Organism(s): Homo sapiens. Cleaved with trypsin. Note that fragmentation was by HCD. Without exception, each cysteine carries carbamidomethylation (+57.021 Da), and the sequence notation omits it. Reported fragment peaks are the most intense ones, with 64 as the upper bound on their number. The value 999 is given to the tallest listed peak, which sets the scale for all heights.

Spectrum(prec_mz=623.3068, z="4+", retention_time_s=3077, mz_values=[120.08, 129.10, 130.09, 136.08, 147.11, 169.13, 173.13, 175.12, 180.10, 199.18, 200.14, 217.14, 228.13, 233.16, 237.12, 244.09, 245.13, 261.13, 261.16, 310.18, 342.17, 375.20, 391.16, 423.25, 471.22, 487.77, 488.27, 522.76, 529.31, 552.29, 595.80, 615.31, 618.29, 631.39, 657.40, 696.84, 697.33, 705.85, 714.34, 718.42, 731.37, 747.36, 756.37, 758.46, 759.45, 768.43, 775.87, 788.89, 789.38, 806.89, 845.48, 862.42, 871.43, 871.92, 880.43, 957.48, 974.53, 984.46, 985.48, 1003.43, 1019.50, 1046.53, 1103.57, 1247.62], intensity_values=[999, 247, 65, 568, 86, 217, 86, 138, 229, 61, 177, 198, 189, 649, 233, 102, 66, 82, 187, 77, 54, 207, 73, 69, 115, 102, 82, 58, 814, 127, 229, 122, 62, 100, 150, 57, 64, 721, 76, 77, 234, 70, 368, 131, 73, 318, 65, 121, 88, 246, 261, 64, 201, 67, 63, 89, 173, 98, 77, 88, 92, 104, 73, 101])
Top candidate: FINLNEFTTYGSEESTKPASVR (prob. 99%)
Calculated mass: 2489.2074 Da
Precursor error: -3.7 ppm
Intensity explained: 70%
Bond coverage: 15 of 21
Order not fixed by the main ion series: F1-I2, L4-E6, P18-V21
Assignments:
immonium F	120.08
immonium Y	136.08
y1+	175.12
internal-IN-CO	200.14
internal-IN	228.13
a2+	233.16
internal-NE	244.09
b2+	261.16
internal-NLN	342.17
b3+	375.20
internal-NEF	391.16
internal-NLNE	471.22
y9++	487.77
y5+	529.31
y10++	552.29
y11++	595.80
y12-H2O++	615.31
y6+	657.40
y13-H2O++	696.84
y13-NH3++	697.33
y13++	705.85
b6-NH3+	714.34
b6+	731.37
y14-H2O++	747.36
y14++	756.37
y7+	758.46
y15++	806.89
y8+	845.48
y16-H2O++	871.43
y16-NH3++	871.92
y16++	880.43
y9+	974.53
y10+	1103.57
y12+	1247.62